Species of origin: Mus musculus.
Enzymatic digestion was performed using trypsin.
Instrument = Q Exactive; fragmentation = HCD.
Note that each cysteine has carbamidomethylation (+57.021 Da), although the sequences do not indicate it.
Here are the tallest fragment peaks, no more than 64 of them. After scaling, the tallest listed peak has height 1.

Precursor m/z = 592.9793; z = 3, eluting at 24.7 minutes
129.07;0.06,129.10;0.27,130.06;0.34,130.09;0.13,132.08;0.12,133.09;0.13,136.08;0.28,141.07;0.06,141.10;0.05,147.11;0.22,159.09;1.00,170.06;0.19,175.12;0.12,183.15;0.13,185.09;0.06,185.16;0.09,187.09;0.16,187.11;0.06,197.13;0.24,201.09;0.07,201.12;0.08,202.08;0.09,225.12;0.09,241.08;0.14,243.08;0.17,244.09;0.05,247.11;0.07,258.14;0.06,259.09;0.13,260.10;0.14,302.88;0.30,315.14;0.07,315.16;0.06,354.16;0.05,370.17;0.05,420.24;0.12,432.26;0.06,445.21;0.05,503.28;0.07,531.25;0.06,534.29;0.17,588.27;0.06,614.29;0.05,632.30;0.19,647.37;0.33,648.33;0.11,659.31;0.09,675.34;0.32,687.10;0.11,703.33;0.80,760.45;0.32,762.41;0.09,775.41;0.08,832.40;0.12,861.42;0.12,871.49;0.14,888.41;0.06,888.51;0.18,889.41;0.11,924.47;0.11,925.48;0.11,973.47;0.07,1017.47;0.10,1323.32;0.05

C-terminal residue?
Lysine [K].

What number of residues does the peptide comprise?
It contains 16 residues.

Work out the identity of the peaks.
147.11 y1, 420.24 y4, 534.29 y5, 647.37 y6, 760.45 y7, 888.51 y8, 531.25 b5, 632.30 b6, 703.33 b7, 889.41 b8, 445.21 b8^2+, 1017.47 b9, 129.10 y1-18, 130.09 y1-17, 871.49 y8-17, 675.34 a7, 861.42 a8, 187.11 int(SV), 202.08 int(NS), 315.14 int(WQ), 315.16 int(INS), 159.09 imm(W)

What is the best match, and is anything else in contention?
1. RESGTTAWQLINSSVK - 0.99

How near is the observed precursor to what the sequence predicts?
The calculated value is m/z 592.9795, and the resulting error is -0.3 ppm.

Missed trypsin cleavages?
1 left uncut: after R1.

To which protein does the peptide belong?
Titin (Ttn, A2ASS6), residues 30570 to 30585.